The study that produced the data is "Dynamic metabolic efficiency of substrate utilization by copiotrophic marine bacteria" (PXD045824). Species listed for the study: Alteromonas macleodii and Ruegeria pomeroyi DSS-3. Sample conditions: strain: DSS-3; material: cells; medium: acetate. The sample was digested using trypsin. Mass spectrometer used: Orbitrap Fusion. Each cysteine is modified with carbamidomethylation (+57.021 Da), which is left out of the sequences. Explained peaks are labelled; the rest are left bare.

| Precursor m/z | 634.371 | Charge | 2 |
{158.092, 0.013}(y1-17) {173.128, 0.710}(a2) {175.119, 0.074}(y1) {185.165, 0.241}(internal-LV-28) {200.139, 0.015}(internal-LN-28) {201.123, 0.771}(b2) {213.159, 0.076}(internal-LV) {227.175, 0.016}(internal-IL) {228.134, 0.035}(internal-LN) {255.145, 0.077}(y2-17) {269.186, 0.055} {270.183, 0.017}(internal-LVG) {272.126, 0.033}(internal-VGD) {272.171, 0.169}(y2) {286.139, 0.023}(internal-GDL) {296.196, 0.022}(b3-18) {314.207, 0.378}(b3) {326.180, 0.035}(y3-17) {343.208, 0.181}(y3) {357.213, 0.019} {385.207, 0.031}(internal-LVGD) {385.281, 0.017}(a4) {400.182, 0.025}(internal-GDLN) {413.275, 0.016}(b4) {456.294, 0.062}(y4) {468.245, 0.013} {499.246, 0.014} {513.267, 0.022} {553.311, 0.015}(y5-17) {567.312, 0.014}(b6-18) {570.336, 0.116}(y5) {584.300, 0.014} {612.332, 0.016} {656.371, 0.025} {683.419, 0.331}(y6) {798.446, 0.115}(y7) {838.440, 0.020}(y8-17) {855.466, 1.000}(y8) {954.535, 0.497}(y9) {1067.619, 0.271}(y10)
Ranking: {"SILVGDLNIAPR": 0.99}
PTMs: none | Calculated monoisotopic mass: 1266.7296 Da | Bond coverage: 10 of 11 | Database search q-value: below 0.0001 | Protein's organism: Ruegeria pomeroyi | Precursor neutral mass: 1266.727 Da | Residues whose order the peaks leave open: S1-I2